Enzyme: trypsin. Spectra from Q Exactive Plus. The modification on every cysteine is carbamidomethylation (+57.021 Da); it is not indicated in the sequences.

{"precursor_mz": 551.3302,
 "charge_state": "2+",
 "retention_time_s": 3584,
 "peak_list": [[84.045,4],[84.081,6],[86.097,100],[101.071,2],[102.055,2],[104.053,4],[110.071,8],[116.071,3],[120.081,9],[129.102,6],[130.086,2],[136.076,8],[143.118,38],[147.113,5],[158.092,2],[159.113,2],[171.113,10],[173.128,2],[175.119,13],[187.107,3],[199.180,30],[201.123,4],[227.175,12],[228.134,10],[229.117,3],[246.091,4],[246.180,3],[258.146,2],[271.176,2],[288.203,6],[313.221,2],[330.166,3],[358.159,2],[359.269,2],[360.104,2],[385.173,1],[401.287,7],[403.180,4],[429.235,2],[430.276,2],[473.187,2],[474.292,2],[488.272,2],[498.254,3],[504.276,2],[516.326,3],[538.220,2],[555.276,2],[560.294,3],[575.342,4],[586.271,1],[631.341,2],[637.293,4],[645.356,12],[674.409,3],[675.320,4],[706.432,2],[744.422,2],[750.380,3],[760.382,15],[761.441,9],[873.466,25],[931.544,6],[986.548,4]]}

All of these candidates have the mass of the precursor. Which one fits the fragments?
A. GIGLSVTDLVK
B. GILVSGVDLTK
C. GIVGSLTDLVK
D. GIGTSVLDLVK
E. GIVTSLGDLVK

GIGLSVTDLVK (A). Series b and y, matched ions: 10 for A, 4 for B, 7 for C, 7 for D and 6 for E.

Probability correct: 0.99
Identified fragments: 84.081 imm. K-NH3, 86.097 imm. L/I, 129.102 y1-H2O, 130.086 y1-NH3, 143.118 a2, 147.113 y1, 159.113 int. SV-CO, 171.113 b2, 173.128 int. LS-CO, 187.107 int. SV, 201.123 int. LS, 228.134 b3, 229.117 int. DL, 246.180 y2, 258.146 int. GLS, 330.166 int. TDL, 359.269 y3, 403.180 int. SVTD, 429.235 int. VTDL, 474.292 y4, 575.342 y5, 674.409 y6, 761.441 y7, 931.544 y9